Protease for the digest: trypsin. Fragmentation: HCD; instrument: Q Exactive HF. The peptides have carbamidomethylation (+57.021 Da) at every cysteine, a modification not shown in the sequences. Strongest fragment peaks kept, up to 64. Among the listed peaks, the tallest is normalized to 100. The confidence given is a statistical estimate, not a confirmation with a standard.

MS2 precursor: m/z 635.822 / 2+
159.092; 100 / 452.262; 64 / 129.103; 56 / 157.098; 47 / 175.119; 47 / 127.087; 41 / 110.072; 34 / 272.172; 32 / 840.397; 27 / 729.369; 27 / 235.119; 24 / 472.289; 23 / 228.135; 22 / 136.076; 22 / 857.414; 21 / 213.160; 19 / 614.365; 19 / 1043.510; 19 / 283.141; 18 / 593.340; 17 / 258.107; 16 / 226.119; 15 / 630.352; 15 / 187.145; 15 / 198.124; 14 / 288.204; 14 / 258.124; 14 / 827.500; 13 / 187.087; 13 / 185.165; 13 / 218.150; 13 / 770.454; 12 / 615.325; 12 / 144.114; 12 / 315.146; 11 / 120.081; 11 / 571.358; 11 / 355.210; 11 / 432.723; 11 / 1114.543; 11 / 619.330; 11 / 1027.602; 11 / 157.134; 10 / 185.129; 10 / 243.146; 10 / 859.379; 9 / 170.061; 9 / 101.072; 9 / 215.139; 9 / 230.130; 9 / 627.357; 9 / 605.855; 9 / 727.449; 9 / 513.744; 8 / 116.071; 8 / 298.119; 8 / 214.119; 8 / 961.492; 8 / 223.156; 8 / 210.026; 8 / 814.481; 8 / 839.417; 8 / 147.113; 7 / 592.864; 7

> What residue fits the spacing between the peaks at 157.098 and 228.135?
gap=71.037; residue=alanine (A); residue mass=71.037

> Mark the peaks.
147.11 [y1 +K], 218.15 [y2 +A], 355.21 [y3 +H], 452.26 [y4 +P], 615.33 [y5 +Y], 729.37 [y6 +N], 1043.51 [y8 +WQ], 1114.54 [y9 +A], 157.10 [b1 +[Carbamyl]-L], 228.14 [b2 +A], 840.40 [y7-NH3], 513.74 [y8-NH3 2+], 129.10 [a1], 230.13 [int AW-CO], 235.12 [int PH], 258.12 [int AW], 315.15 [int WQ], 101.07 [imm. Q], 110.07 [imm. H], 136.08 [imm. Y], 159.09 [imm. W]

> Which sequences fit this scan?
[Carbamyl]-LAWQNYPHAK (confidence 90%)

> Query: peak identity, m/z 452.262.
m/z 452.262 = y4; the last 4 residues (PHAK), charge 1+.

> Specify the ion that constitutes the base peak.
Peak m/z 159.092 -> imm. W: the immonium ion of tryptophan.

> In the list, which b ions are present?
b1 and b2.